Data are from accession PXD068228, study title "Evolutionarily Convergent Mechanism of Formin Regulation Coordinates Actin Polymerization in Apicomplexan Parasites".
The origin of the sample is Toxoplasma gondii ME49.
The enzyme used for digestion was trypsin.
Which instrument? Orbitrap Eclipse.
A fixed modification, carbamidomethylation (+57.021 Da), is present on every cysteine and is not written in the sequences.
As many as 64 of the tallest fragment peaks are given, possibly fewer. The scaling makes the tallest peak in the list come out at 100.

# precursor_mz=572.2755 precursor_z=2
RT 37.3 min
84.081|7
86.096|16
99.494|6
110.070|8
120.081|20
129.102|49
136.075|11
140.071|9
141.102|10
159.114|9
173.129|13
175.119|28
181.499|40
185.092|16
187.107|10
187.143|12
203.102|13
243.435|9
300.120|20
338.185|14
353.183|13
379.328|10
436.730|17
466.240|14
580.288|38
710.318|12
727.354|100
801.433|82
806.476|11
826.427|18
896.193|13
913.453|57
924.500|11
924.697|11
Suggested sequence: ETSVFNQYR
ID confidence: 0.99
Modified residues: none | Formula: C50H74N14O17 | Error: +0.7 ppm | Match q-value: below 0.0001 | Organism: Toxoplasma gondii | Order taken from the database: E1-T2
Annotation: y1 = 175.119, y2 = 338.185, y3 = 466.240, y4 = 580.288, y5 = 727.354, y6 = 826.427, y7 = 913.453, y5-NH3 = 710.318, b3-H2O = 300.120, a2 = 203.102, internal SV-CO = 159.114, internal SV = 187.107, imm(F) = 120.081, imm(Y) = 136.075